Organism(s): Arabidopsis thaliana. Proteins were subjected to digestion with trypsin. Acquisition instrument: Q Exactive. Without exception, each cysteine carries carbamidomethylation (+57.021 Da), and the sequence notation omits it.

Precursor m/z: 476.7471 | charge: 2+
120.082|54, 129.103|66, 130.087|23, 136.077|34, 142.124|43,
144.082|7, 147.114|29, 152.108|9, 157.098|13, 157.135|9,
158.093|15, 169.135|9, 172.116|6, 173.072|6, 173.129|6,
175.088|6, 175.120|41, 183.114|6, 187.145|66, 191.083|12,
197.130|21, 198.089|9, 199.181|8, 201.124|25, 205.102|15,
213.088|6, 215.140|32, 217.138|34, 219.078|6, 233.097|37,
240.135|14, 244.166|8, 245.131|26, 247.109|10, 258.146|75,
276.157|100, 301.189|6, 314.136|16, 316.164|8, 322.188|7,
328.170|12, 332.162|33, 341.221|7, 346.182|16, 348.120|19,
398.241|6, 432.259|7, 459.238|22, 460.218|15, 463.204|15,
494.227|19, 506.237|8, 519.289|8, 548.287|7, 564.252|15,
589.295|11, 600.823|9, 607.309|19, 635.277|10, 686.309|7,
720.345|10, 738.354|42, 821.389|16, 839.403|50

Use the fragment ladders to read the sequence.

Converting the precursor at m/z 476.7471 (2+) to neutral mass gives 951.480 Da.

The y series goes from the C-terminus, and its starting value is water plus a proton (19.018):
y1 147.114: +128.096 = K
y2 276.157: +129.043 = E
y(n) 494.227: +218.070 = perhaps A + M(+15.99), or M + S (order unknown)
y(n) 607.309: +113.082 = L/I
y(n) 738.354: +131.045 = M
y(n) 839.403: +101.049 = T
Subtract the last y ion from the whole peptide (MH+): 113.08 = L/I

Starting from a proton (1.007), the b series reads from the N-terminus:
b2 215.140: +214.133 = perhaps L/I + T (order unknown)
b3 346.182: +131.042 = M

So far the sequence reads LTML[218.070 Da]EK, with masses in place of the unread parts. Read L as L or I.

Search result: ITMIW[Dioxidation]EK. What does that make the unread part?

W[Dioxidation] weighs 218.069, for the gap of 218.070.
Calculated mass 951.474 Da; observed 951.480 Da.

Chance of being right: 90%
Peaks accounted for: {"y1-H2O": 129.103, "y1-NH3": 130.087, "y1": 147.114, "a2": 187.145, "b2-H2O": 197.130, "internal-TM-CO": 205.102, "b2": 215.140, "internal-MI-CO": 217.138, "internal-TM": 233.097, "internal-MI": 245.131, "y2-H2O": 258.146, "y2": 276.157, "b3-H2O": 328.170, "internal-IW[Dioxidation]": 332.162, "b3": 346.182, "internal-W[Dioxidation]E": 348.120, "internal-MIW[Dioxidation]": 463.204, "y3": 494.227, "internal-TMIW[Dioxidation]": 564.252, "y4": 607.309, "y5-H2O": 720.345, "y5": 738.354, "y6-H2O": 821.389, "y6": 839.403}